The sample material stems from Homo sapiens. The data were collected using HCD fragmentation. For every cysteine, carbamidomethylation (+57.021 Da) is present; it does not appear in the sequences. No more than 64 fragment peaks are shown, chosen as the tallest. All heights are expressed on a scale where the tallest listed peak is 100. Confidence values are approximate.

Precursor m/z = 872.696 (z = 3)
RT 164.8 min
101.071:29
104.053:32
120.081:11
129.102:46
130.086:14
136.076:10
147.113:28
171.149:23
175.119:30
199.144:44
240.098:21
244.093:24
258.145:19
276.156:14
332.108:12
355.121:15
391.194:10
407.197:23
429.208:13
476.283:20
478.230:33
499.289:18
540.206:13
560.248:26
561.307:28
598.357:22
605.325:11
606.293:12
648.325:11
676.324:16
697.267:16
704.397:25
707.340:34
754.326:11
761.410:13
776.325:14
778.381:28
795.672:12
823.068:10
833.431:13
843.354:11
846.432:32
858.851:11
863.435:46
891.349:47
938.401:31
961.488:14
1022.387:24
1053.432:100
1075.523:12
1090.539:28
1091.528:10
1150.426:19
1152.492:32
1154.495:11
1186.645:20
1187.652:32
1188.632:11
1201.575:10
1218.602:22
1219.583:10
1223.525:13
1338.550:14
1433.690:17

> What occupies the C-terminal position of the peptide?
Lysine [K].

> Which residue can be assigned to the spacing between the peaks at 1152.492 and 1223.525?
Observed difference: 71.033. Matching residue: alanine (A). Residue mass: 71.037.

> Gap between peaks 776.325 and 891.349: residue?
The match is aspartate (D): gap 115.024, residue mass 115.027.

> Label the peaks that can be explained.
147.113 y_1
276.156 y_2
407.197 y_3
478.230 y_4
606.293 y_5
707.340 y_6
778.381 y_7
938.401 y_8
1053.432 y_9
1152.492 y_10
1223.525 y_11
1338.550 y_12
429.208 b_4
560.248 b_5
776.325 b_7
891.349 b_8
1022.387 b_9
697.267 b_12²⁺
129.102 y_1-H2O
130.086 y_1-NH3
258.145 y_2-H2O
244.093 int(QD)
332.108 int(SED)
101.071 imm(Q)
104.053 imm(M)

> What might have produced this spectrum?
1. KNADMSEDMQQDAVDCATQAMEK | very strong
Looks chimeric with: VVLSQQEQEVESTLR/2 at m/z 872.95, with y_1 175.119, b_2 199.144, y_4 476.283, y_5 605.325, y_7 833.431, y_8 961.488, y_9 1090.539, y_12 1433.690